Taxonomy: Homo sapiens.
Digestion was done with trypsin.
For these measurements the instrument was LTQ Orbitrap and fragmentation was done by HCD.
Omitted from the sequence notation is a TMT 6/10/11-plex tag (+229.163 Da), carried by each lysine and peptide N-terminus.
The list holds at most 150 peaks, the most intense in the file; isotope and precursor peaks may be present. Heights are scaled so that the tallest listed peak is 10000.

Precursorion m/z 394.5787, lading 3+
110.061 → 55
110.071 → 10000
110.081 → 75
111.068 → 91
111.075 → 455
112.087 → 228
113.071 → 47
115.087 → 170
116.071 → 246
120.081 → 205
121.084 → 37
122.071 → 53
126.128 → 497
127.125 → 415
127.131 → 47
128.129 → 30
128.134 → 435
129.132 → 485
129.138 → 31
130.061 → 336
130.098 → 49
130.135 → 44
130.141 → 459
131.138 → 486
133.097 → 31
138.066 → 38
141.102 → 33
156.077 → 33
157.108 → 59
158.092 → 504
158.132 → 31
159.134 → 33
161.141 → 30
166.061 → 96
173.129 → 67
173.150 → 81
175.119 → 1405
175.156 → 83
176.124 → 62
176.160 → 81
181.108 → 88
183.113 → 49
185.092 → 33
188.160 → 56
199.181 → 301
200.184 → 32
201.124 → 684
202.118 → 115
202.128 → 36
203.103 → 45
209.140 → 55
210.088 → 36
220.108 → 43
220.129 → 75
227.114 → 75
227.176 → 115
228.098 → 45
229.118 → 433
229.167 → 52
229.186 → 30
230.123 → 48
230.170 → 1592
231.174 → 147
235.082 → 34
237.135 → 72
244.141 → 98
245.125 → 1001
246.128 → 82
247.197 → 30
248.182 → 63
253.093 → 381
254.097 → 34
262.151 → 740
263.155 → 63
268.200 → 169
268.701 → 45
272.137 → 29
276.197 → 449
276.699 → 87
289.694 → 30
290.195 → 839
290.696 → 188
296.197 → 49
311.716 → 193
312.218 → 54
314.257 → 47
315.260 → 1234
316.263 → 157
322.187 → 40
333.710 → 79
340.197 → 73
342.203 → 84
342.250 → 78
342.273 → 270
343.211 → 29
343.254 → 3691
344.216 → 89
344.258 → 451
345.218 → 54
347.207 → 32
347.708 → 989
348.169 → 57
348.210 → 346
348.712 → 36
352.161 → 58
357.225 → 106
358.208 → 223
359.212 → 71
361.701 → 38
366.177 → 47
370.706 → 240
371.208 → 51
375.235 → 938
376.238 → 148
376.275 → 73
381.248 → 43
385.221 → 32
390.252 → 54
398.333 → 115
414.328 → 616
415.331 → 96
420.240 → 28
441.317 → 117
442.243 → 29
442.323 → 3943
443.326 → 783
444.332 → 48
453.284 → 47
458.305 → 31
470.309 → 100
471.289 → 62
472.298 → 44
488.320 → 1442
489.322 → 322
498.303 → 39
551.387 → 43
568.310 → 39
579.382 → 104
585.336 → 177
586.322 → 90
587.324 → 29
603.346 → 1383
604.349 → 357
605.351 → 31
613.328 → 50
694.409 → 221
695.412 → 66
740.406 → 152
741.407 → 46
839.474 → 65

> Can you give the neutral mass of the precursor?
Using (m/z − 1.00728) × 3, the mass is 1180.714 Da.

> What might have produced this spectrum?
IVHDLISR (prob. 99%)

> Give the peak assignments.
175.119 = y1+, 262.151 = y2+, 375.235 = y3+, 488.320 = y4+, 603.346 = y5+, 740.406 = y6+, 370.706 = y6++, 839.474 = y7+, 420.240 = y7++, 343.254 = b1+, 442.323 = b2+, 579.382 = b3+, 290.195 = b3++, 694.409 = b4+, 347.708 = b4++, 157.108 = y1-H2O+, 158.092 = y1-NH3+, 244.141 = y2-H2O+, 245.125 = y2-NH3+, 357.225 = y3-H2O+, 358.208 = y3-NH3+, 470.309 = y4-H2O+, 471.289 = y4-NH3+, 585.336 = y5-H2O+, 586.322 = y5-NH3+, 361.701 = y6-H2O++, 315.260 = a1+, 414.328 = a2+, 551.387 = a3+, 173.129 = internal-IS-CO, 183.113 = internal-IS-H2O, 199.181 = internal-LI-CO, 201.124 = internal-IS, 209.140 = internal-VH-CO, 227.176 = internal-LI, 229.118 = internal-DL, 237.135 = internal-VH, 253.093 = internal-HD, 342.203 = internal-DLI, 352.161 = internal-VHD, 366.177 = internal-HDL, 110.071 = imm. H, 112.087 = imm. R-NH3, 230.170 = tag ion, 126.128 = tag reporter, 127.125 = tag reporter, 127.131 = tag reporter, 128.129 = tag reporter, 128.134 = tag reporter, 129.132 = tag reporter, 129.138 = tag reporter, 130.135 = tag reporter, 130.141 = tag reporter, 131.138 = tag reporter, 111.075 = imm. H M+1, 176.124 = y1+ M+1, 200.184 = internal-LI-CO M+1, 202.128 = internal-IS M+1, 230.123 = internal-DL M+1, 231.174 = tag ion M+1, 246.128 = y2-NH3+ M+1, 254.097 = internal-HD M+1, 263.155 = y2+ M+1, 290.696 = b3++ M+1, 316.263 = a1+ M+1, 344.258 = b1+ M+1, 348.210 = b4++ M+1, 348.712 = b4++ M+2, 359.212 = y3-NH3+ M+1, 371.208 = y6++ M+1, 376.238 = y3+ M+1, 415.331 = a2+ M+1, 443.326 = b2+ M+1, 444.332 = b2+ M+2, 489.322 = y4+ M+1, 587.324 = y5-NH3+ M+1, 604.349 = y5+ M+1, 605.351 = y5+ M+2, 695.412 = b4+ M+1, 741.407 = y6+ M+1

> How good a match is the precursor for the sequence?
A theoretical m/z of 394.5783 puts the error at +1.0 ppm.